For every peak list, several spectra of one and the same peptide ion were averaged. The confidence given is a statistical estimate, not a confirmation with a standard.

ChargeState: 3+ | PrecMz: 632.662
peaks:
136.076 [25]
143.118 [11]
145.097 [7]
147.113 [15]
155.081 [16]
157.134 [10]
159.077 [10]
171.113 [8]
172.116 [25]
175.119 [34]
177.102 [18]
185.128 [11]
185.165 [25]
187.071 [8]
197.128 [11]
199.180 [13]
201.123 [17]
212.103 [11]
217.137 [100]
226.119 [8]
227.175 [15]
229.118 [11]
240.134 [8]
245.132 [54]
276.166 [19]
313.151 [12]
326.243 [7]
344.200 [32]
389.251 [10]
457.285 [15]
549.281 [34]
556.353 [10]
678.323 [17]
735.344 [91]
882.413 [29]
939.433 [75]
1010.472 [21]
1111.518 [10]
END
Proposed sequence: MIVLVTGATAGFGEC[Carbamidomethyl]ITR
Confidence: almost certain, 99%
Modified residues: carbamidomethylation on C15; Monoisotopic mass: 1894.9645 Da; Explained intensity: 70%; Backbone bonds with an ion: 14 of 17; Protein's organism: Escherichia coli; Residues the ladder does not order: M1-I2, T6-A8
Assignments:
159.077,int TG
175.119,y1
187.071,int GE
201.123,int VT
217.137,a2
245.132,b2
276.166,y2
326.243,int IVL
344.200,b3
389.251,y3
457.285,b4
549.281,y4
556.353,b5
678.323,y5
735.344,y6
882.413,y7
939.433,y8
1010.472,y9
1111.518,y10

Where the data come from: The sample is from Escherichia coli. For these spectra the fragmentation method was HCD.